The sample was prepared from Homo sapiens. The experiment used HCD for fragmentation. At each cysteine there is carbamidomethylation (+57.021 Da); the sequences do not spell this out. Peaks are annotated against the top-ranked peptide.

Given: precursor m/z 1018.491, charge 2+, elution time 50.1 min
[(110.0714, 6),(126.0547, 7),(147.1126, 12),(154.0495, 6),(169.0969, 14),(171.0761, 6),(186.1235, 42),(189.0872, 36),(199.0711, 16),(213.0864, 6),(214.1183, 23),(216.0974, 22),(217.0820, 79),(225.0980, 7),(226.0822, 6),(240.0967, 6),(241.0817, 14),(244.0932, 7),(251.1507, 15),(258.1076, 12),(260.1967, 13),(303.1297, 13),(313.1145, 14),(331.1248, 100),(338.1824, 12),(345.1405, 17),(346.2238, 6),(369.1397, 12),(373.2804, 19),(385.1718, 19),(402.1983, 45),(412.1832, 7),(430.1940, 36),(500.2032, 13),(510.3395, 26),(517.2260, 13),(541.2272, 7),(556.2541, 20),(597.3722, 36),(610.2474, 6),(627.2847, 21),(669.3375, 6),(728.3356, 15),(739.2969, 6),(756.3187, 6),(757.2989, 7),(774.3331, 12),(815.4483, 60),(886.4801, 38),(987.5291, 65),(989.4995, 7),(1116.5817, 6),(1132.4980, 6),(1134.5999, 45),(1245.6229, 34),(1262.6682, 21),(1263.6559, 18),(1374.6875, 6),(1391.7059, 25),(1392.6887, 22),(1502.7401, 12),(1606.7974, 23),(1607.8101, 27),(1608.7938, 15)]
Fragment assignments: 110.0714 (H immonium), 147.1126 (y1+), 186.1235 (int. NV-CO), 189.0872 (a2+), 199.0711 (b2-H2O+), 214.1183 (int. NV), 216.0974 (int. SQ), 217.0820 (b2+), 225.0980 (int. SH), 226.0822 (int. EN-H2O), 240.0967 (int. QE-H2O), 244.0932 (int. EN), 251.1507 (int. HL), 258.1076 (int. QE), 260.1967 (y2+), 303.1297 (a3+), 313.1145 (b3-H2O+), 331.1248 (b3+), 338.1824 (int. SHL), 345.1405 (int. SQE), 373.2804 (y3+), 402.1983 (a4+), 412.1832 (b4-H2O+), 430.1940 (b4+), 500.2032 (b5-NH3+), 510.3395 (y4+), 517.2260 (b5+), 597.3722 (y5+), 756.3187 (b7-H2O+), 757.2989 (b7-NH3+), 774.3331 (b7+), 815.4483 (y7+), 886.4801 (y8+), 987.5291 (y9+), 1116.5817 (y10-H2O+), 1132.4980 (b10-H2O+), 1134.5999 (y10+), 1245.6229 (y11-NH3+), 1262.6682 (y11+), 1391.7059 (y12+), 1502.7401 (y13-NH3+), 1606.7974 (y14+), 1607.8101 (y14+ isotope)
Peptide: SENVSQEQFTASMSHLLK, probability 99%
Chemical formula: C86H138N24O31S; Share of listed intensity explained: 81%; Source protein: MTOR-associated protein MEAK7 (MEAK7, Q6P9B6); Measured neutral mass: 2034.967 Da